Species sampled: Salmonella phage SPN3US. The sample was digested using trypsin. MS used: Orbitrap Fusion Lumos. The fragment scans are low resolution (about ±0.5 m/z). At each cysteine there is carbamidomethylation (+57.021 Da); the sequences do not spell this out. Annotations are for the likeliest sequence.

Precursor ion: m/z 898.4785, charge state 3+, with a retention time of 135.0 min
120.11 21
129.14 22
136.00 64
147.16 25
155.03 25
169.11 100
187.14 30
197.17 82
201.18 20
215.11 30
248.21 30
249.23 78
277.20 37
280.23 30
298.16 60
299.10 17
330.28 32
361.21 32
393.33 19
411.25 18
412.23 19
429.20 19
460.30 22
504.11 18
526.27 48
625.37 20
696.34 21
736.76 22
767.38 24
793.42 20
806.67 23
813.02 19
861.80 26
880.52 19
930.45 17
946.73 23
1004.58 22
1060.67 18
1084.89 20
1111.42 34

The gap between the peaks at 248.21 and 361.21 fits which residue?
The interval measures 113.00 and matches leucine or isoleucine (L/I), residue mass 113.08.

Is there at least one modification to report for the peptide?
Nope.

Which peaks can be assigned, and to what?
m/z 147.16: y1 +K
m/z 248.21: y2 +T
m/z 361.21: y3 +L
m/z 460.30: y4 +V
m/z 793.42: y7 +GYI
m/z 930.45: y8 +H
m/z 861.80: y15²⁺
m/z 946.73: y17²⁺ +VA
m/z 1060.67: y19²⁺ +ID
m/z 1111.42: y20²⁺ +T
m/z 806.67: y22³⁺ +PV
m/z 277.20: b2 +LY
m/z 129.14: y1-H2O
m/z 249.23: a2
m/z 120.11: imm. F
m/z 136.00: imm. Y

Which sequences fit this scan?
LYPVTIDVAFTTVDNNHGYIVLTK, near certain